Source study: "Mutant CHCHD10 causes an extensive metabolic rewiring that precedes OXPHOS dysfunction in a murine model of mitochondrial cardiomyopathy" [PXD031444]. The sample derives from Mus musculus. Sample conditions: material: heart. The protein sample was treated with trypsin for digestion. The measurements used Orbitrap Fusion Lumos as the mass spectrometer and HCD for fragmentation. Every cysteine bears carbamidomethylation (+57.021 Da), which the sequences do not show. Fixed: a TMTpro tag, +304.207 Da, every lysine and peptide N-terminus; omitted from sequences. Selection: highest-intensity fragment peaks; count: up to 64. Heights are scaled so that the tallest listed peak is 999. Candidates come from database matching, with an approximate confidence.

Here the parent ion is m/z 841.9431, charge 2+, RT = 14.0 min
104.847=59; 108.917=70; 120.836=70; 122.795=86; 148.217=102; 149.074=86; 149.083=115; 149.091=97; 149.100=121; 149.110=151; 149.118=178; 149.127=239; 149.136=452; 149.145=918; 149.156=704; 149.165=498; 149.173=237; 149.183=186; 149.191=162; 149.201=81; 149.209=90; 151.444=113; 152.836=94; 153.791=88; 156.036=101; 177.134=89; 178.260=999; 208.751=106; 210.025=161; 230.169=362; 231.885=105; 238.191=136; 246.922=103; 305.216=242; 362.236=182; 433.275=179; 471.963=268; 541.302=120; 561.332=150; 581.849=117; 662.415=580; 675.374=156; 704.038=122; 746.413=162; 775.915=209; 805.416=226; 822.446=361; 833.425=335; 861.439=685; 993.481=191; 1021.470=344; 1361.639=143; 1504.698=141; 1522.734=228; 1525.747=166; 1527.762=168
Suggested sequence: GAQNADCPKN
Chance of being right: 0.99
Modifications: only the fixed ones
Chemical formula: C57[13C]14H117N17[15N]4O23S
Precursor mass error: +0.8 ppm
Intensity explained: 32%
Cleavage: one end was not made by the enzyme
Identified fragments: 305.216 (tag ion), 362.236 (b1), 433.275 (b2), 561.332 (b3), 662.415 (y3), 675.374 (b4), 746.413 (b5), 775.915 (b9 2+), 805.416 (y4-NH3), 822.446 (y4), 833.425 (prec-NH3 2+), 861.439 (b6), 993.481 (a7), 1021.470 (b7)